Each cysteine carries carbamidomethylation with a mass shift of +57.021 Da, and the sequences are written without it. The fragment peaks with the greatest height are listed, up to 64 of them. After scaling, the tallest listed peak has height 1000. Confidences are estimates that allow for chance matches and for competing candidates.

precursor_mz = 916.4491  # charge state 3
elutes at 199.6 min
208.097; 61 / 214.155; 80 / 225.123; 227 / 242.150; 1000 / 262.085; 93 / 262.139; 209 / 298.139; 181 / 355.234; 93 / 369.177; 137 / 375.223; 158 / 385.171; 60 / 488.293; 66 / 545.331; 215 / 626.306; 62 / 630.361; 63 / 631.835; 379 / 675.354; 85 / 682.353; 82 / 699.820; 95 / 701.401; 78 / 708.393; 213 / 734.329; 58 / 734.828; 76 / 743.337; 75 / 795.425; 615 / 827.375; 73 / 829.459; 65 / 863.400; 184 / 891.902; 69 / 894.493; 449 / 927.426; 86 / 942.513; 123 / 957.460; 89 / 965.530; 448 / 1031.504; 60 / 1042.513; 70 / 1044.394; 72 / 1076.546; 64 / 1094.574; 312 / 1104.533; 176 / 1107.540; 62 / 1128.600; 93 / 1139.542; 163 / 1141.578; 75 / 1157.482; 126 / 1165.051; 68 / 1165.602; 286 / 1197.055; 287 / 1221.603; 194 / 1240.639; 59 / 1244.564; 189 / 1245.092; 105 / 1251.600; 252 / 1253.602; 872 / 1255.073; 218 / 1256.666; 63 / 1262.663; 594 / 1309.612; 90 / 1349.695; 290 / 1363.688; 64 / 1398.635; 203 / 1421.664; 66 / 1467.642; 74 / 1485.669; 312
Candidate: IQIDTDRDFFMSPAEAMAYGLIDK, strong
PTMs: none
Precursor error: +9.9 ppm
Share of listed intensity explained: 42%
Cleavages seen: 11 of 23
Observed mass: 2746.325 Da
Peak labels:
208.097; 61 "?" / 214.155; 80 "a2" / 225.123; 227 "b2-17" / 242.150; 1000 "b2" / 262.085; 93 "?" / 262.139; 209 "y2" / 298.139; 181 "PAE internal" / 355.234; 93 "b3" / 369.177; 137 "PAEA internal" / 375.223; 158 "y3" / 385.171; 60 "SPAE internal" / 488.293; 66 "?" / 545.331; 215 "y5" / 626.306; 62 "b10(2+)" / 630.361; 63 "?" / 631.835; 379 "?" / 675.354; 85 "?" / 682.353; 82 "?" / 699.820; 95 "?" / 701.401; 78 "?" / 708.393; 213 "y6" / 734.329; 58 "?" / 734.828; 76 "?" / 743.337; 75 "?" / 795.425; 615 "?" / 827.375; 73 "?" / 829.459; 65 "?" / 863.400; 184 "?" / 891.902; 69 "?" / 894.493; 449 "?" / 927.426; 86 "?" / 942.513; 123 "?" / 957.460; 89 "b8" / 965.530; 448 "?" / 1031.504; 60 "y18(2+)" / 1042.513; 70 "?" / 1044.394; 72 "?" / 1076.546; 64 "?" / 1094.574; 312 "?" / 1104.533; 176 "b9" / 1107.540; 62 "?" / 1128.600; 93 "?" / 1139.542; 163 "y20(2+)" / 1141.578; 75 "?" / 1157.482; 126 "?" / 1165.051; 68 "?" / 1165.602; 286 "?" / 1197.055; 287 "y21(2+)" / 1221.603; 194 "?" / 1240.639; 59 "?" / 1244.564; 189 "y22-18(2+)" / 1245.092; 105 "y22-17(2+)" / 1251.600; 252 "b10" / 1253.602; 872 "y22(2+)" / 1255.073; 218 "?" / 1256.666; 63 "?" / 1262.663; 594 "?" / 1309.612; 90 "?" / 1349.695; 290 "?" / 1363.688; 64 "?" / 1398.635; 203 "?" / 1421.664; 66 "?" / 1467.642; 74 "?" / 1485.669; 312 "?"

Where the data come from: Digest: trypsin. MS/MS on Q Exactive, fragmentation by HCD.